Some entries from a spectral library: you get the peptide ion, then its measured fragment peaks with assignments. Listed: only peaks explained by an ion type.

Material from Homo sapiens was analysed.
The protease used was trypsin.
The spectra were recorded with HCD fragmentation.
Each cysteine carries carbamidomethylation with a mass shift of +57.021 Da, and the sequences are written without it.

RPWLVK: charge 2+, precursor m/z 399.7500
112.088	3 (immonium R-NH3)
129.103	76 (y1-H2O)
130.087	89 (y1-NH3)
147.113	99 (y1)
228.172	4 (y2-H2O)
246.182	19 (y2)
254.162	27 (b2)
359.267	4 (y3)
440.242	14 (b3)
525.332	26 (a4)
545.348	5 (y4)
553.327	100 (b4)
624.399	58 (a5)
642.403	5 (y5)
652.395	91 (b5)
Confidence: 0.90

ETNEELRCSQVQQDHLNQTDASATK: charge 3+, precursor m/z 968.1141
110.072	19 (immonium H)
129.103	24 (y1-H2O)
130.086	17 (y1-NH3)
147.113	32 (y1)
230.151	10 (y2-H2O)
248.161	39 (y2)
319.196	12 (y3)
406.229	13 (y4)
460.244	8 (y5-NH3)
477.266	29 (y5)
592.294	8 (y6)
593.296	21 (y11^2)
693.339	8 (y7)
927.908	17 (b15^2)
935.444	29 (y9)
962.121	44 (parent-H2O^3)
962.444	100 (parent-NH3^3)
984.444	12 (b16^2)
984.943	16 (b16^2 isotope)
1041.468	11 (b17^2)
1105.496	7 (b18^2)
1185.591	7 (y11)
1205.029	9 (b20-NH3^2)
1213.535	18 (b20^2)
1247.533	7 (b10)
1283.580	6 (y12-NH3)
1284.072	14 (b22-NH3^2)
1292.558	6 (b22^2)
1300.598	7 (y12)
1319.087	6 (b23-H2O^2)
1319.598	15 (b23-H2O^2 isotope)
1328.597	17 (b11-H2O)
1346.601	13 (b11)
1474.674	6 (b12)
1717.752	12 (b14)
Confidence: 0.99

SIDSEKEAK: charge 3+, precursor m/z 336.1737
129.103	46 (y1-H2O)
130.087	12 (y1-NH3)
147.113	19 (y1)
173.129	100 (a2)
175.072	6 (internal-DS-CO)
183.113	3 (b2-H2O)
185.057	3 (internal-DS-H2O)
200.140	4 (y2-H2O)
201.124	9 (b2)
203.067	4 (internal-DS)
218.150	24 (y2)
229.118	2 (internal-ID)
329.181	3 (y3-H2O)
347.193	2 (y3)
474.217	3 (internal-SEKE)
475.286	5 (y4)
604.334	4 (y5)
691.366	4 (y6)
Confidence: 0.99

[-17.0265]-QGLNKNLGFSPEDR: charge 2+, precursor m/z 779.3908
120.081	4 (immonium F)
175.120	41 (y1)
228.135	6 (internal-LN)
243.145	5 (internal-NK)
282.147	3 (b3)
290.148	16 (y2)
396.189	11 (b4)
506.275	3 (b5-H2O)
507.259	20 (b5-NH3)
516.242	39 (y4)
524.285	13 (b5)
581.795	5 (y10^2)
603.276	45 (y5)
620.318	5 (b6-H2O)
621.303	23 (b6-NH3)
638.328	26 (b6)
638.821	4 (y11^2)
683.335	3 (b13-H2O^2)
734.383	11 (b7-NH3)
750.347	20 (y6)
770.382	12 (parent-H2O^2)
770.874	58 (parent-NH3^2)
807.366	100 (y7)
920.451	61 (y8)
938.473	5 (b9-NH3)
1025.512	5 (b10-NH3)
1034.495	67 (y9)
1162.596	5 (y10)
1383.650	6 (b13)
Confidence: 0.99